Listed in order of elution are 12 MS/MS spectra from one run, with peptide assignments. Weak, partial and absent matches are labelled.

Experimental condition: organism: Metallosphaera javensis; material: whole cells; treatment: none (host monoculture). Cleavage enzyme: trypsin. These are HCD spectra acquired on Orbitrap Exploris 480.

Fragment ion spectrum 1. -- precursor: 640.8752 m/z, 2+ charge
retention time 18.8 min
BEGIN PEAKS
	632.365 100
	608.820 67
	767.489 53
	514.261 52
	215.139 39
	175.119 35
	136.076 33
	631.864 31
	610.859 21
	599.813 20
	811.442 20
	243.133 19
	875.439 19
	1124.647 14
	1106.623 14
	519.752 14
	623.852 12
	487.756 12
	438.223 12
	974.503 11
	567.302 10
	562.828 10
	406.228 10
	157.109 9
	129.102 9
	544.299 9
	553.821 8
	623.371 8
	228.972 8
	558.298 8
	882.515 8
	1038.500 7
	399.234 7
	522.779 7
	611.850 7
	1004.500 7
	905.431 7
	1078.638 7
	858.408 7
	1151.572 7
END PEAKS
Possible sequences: {"RIEDK[+14.0157]HSILR": "35%"}
Explained peaks:
y(1)-H2O: 157.109
y(1): 175.119
internal IE-CO: 215.139
internal IE: 243.133
b(3): 399.234
b(4): 514.261
b(9)^2+: 553.821
y(9)^2+: 562.828
p-H2O^2+: 631.864
p-NH3^2+: 632.365
y(6): 767.489
y(7): 882.515
a(9): 1078.638
b(9): 1106.623
y(9): 1124.647

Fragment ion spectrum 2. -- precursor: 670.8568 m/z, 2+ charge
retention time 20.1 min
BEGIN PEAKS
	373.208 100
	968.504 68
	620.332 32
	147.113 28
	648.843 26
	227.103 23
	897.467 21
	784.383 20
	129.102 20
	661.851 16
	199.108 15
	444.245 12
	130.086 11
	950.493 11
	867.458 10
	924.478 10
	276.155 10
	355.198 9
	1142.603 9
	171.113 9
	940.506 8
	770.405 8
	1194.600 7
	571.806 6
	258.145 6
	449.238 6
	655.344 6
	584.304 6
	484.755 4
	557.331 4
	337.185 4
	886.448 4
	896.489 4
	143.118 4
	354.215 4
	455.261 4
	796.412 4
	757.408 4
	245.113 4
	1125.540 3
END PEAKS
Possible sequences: {"TPGGK[+14.0157]EAELAPEK": "85%"}
Calculated mass: 1339.6983 Da
Explained peaks:
y(1)-H2O: 129.102
y(1)-NH3: 130.086
y(1): 147.113
a(2): 171.113
b(2): 199.108
internal PE: 227.103
y(2)-H2O: 258.145
y(2): 276.155
internal PGGK[+14.0157]: 354.215
y(3)-H2O: 355.198
y(3): 373.208
y(4): 444.245
b(9)^2+: 449.238
b(5): 455.261
b(10)^2+: 484.755
y(5): 557.331
y(11)^2+: 571.806
b(6): 584.304
y(12)^2+: 620.332
b(7): 655.344
p-H2O^2+: 661.851
y(7): 757.408
b(8): 784.383
y(8): 886.448
b(9): 897.467
a(10): 940.506
b(10)-H2O: 950.493
b(10): 968.504
y(11): 1142.603
b(12): 1194.600

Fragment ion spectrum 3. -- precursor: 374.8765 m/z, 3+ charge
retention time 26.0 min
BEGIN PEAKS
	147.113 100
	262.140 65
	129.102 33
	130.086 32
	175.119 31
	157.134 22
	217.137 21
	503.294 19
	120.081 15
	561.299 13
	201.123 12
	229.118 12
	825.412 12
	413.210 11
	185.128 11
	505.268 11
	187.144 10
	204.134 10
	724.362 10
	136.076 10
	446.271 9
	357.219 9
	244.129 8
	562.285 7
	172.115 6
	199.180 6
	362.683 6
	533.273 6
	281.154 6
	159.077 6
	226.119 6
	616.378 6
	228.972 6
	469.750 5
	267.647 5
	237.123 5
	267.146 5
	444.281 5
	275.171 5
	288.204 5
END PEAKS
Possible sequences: {"IALTYDK[+14.0157]ER": "65%", "IALTYDKE[+14.0157]R": "20%"}
Explained peaks, taking the likeliest candidate:
immonium Y: 136.076
a(2): 157.134
y(1): 175.119
b(2): 185.128
y(4)^2+: 281.154
y(5)^2+: 362.683
y(6)^2+: 413.210
y(3): 446.271
y(7)^2+: 469.750
y(8)^2+: 505.268
y(4): 561.299
y(5): 724.362
y(6): 825.412

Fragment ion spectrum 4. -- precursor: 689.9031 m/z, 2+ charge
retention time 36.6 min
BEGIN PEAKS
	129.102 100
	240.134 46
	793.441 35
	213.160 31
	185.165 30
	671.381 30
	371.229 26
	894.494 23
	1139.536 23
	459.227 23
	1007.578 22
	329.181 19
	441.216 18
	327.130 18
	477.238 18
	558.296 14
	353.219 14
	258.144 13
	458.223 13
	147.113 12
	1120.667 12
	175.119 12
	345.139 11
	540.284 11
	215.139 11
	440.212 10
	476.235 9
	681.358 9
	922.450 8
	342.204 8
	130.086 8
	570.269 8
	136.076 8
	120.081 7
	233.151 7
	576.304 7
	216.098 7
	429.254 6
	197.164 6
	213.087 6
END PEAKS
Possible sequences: {"EKIITPYTLATK isolated at M+1": "90%"}
Calculated mass: 1376.7915 Da
Explained peaks:
y(1)-H2O: 129.102
y(1)-NH3: 130.086
immonium Y: 136.076
y(1): 147.113
b(2)-H2O: 240.134
b(2): 258.144
b(3)-H2O: 353.219
b(3): 371.229
y(7): 793.441
y(8): 894.494
y(9): 1007.578
y(10): 1120.667

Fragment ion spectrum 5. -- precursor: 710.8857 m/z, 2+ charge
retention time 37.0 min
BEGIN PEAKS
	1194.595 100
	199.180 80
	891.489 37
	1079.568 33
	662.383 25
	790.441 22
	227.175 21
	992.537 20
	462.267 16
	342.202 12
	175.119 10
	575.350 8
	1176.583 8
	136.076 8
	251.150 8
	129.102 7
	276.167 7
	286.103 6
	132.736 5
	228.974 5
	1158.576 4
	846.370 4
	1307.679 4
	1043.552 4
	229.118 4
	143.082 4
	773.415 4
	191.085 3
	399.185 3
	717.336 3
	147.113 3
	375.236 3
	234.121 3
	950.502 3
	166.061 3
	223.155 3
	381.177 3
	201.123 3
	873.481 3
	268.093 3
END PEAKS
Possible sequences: {"LIN[+0.9840]STTQSISVTR": "99%"}
Calculated mass: 1419.7569 Da
Explained peaks:
y(1): 175.119
a(2): 199.180
internal SI: 201.123
b(2): 227.175
internal IN[+0.9840]: 229.118
y(2): 276.167
b(3): 342.202
y(3): 375.236
y(4): 462.267
y(5): 575.350
y(6): 662.383
y(7)-NH3: 773.415
y(7): 790.441
y(8)-H2O: 873.481
y(8): 891.489
y(9): 992.537
y(10): 1079.568
y(11)-H2O: 1176.583
y(11): 1194.595
y(12): 1307.679

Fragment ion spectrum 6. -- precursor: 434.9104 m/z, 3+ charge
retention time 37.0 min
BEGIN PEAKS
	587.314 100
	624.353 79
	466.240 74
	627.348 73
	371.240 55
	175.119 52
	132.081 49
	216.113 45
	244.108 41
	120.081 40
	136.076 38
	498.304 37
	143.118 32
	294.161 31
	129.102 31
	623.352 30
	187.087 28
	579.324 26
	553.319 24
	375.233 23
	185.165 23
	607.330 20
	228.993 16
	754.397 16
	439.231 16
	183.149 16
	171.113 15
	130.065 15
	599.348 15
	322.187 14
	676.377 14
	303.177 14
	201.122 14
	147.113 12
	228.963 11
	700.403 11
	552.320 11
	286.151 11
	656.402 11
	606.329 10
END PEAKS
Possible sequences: {"LRLDQ[+0.9840]PLYQR": "99%"}
Calculated mass: 1301.7092 Da
Explained peaks:
immonium Y: 136.076
y(1): 175.119
y(2)-NH3: 286.151
y(2): 303.177
y(3): 466.240
b(4): 498.304
y(4): 579.324
a(5): 599.348
b(5): 627.348
y(5): 676.377

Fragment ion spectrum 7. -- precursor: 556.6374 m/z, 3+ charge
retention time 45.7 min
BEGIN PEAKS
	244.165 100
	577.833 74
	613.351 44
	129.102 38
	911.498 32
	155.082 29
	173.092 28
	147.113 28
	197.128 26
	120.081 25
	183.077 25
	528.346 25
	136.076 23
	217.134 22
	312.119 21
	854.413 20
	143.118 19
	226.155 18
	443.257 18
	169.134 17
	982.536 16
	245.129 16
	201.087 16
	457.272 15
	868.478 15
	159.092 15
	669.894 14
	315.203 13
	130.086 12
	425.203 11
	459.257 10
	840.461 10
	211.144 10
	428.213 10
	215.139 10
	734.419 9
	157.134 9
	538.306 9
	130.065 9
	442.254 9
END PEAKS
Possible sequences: {"EAELAPEK[+14.0157]AWTLAPK": "65%", "EAELAPE[+14.0157]KAWTLAPK": "20%"}
Explained peaks, taking the likeliest candidate:
y(1)-H2O: 129.102
y(1)-NH3: 130.086
y(1): 147.113
immonium W: 159.092
a(2): 173.092
b(2)-H2O: 183.077
internal TL-H2O: 197.128
b(2): 201.087
internal TL: 215.139
y(2)-H2O: 226.155
y(2): 244.165
b(3)-H2O: 312.119
y(3): 315.203
b(4)-H2O: 425.203
y(10)^2+: 577.833
y(11)^2+: 613.351
y(12)^2+: 669.894
y(13)^2+: 734.419

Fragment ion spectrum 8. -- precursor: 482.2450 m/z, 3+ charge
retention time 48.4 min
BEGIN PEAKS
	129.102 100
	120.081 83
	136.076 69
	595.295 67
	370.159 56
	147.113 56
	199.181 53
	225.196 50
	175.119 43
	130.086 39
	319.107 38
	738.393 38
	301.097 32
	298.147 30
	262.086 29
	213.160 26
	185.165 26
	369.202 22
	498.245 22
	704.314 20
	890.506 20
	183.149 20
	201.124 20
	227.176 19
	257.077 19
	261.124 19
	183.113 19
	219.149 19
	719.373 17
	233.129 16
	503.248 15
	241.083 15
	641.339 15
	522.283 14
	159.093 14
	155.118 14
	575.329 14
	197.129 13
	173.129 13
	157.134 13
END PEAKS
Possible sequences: {"PYLEFSLPEGHR": "99%"}
Calculated mass: 1443.7147 Da
Explained peaks:
immonium F: 120.081
immonium Y: 136.076
y(1): 175.119
a(2): 233.129
b(2): 261.124
y(5)^2+: 298.147
y(3): 369.202
y(4): 498.245
b(4): 503.248
y(5): 595.295

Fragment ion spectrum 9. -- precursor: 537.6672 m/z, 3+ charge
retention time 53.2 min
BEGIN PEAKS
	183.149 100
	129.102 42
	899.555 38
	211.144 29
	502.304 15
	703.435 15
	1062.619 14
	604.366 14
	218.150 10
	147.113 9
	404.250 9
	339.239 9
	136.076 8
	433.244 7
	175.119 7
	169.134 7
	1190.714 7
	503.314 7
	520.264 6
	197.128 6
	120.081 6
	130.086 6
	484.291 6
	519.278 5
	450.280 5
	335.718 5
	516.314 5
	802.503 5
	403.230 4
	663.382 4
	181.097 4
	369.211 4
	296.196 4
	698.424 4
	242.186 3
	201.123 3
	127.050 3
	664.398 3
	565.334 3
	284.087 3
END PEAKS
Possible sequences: {"PLPIKYPVVTVSVAK": "99%"}
Calculated mass: 1609.9807 Da
Explained peaks:
y(1)-H2O: 129.102
y(1)-NH3: 130.086
immonium Y: 136.076
y(1): 147.113
internal PV-CO: 169.134
a(2): 183.149
internal PV: 197.128
y(2)-NH3: 201.123
b(2): 211.144
y(2): 218.150
internal IK: 242.186
internal PVV: 296.196
internal PIK: 339.239
y(4): 404.250
y(9)^2+: 450.280
internal PIKY: 502.304
y(5): 503.314
y(6): 604.366
internal PIKYPV: 698.424
y(7): 703.435
y(8): 802.503
y(9): 899.555
y(10): 1062.619
y(11): 1190.714

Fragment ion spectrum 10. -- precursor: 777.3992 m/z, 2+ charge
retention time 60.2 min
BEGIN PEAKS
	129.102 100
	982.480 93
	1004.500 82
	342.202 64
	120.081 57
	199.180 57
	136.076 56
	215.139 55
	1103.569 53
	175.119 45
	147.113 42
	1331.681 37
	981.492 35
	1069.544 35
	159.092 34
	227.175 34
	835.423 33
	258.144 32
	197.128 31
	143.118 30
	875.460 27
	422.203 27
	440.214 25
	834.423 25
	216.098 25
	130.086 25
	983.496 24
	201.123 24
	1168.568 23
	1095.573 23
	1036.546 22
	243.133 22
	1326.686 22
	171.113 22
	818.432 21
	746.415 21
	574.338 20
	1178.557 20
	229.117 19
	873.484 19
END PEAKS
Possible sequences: {"ELNTLFSTLQEEK isolated at M+2": "80%"}
Explained peaks:
immonium F: 120.081
y(1)-H2O: 129.102
y(1)-NH3: 130.086
y(1): 147.113
a(2): 215.139
b(2): 243.133
y(2)-H2O: 258.144
b(4)-H2O: 440.214
y(7): 834.423
y(7) iso1: 835.423
y(8): 981.492

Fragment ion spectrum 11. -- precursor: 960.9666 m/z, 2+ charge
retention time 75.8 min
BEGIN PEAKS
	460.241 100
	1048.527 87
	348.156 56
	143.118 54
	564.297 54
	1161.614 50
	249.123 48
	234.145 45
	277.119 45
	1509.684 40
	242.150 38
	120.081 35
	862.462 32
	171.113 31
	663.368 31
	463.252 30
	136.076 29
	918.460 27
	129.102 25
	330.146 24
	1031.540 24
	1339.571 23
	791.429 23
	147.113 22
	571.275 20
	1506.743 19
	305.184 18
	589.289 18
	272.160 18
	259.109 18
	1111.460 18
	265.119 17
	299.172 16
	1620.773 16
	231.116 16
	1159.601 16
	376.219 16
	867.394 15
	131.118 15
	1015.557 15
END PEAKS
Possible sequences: {"GILQGLN[+0.9840]LDEFMEPESK": "95%"}
Calculated mass: 1919.9186 Da
Explained peaks:
immonium F: 120.081
y(1)-H2O: 129.102
a(2): 143.118
y(1): 147.113
b(2): 171.113
y(2): 234.145
internal LQG: 299.172
y(4): 460.241
y(5)-H2O: 571.275
y(5): 589.289
y(7): 867.394
y(9): 1111.460
y(11): 1339.571
y(13): 1509.684

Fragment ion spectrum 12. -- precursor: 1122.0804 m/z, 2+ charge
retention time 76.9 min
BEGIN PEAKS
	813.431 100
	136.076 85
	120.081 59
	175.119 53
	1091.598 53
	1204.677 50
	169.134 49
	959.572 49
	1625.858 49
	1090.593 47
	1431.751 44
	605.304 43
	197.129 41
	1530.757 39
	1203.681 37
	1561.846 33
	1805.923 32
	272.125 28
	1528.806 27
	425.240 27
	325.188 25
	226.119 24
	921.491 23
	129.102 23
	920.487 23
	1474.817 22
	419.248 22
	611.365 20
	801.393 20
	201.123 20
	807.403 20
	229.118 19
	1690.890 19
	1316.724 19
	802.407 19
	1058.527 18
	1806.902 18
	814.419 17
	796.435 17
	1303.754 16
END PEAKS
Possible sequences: {"GAPVLDESGN[+0.9840]VIGIITTADLMR": "75%"}
Explained peaks:
y(1): 175.119
b(3): 226.119
internal GN[+0.9840]V: 272.125
b(4): 325.188
y(3): 419.248
internal PVLD: 425.240
y(5): 605.304
y(7): 807.403
y(8): 920.487
y(8) iso1: 921.491
y(10): 1090.593
y(10) iso1: 1091.598
y(11): 1203.681
y(11) iso1: 1204.677
y(14): 1474.817
y(15): 1561.846
y(16): 1690.890
y(17): 1805.923
b(19)-H2O: 1806.902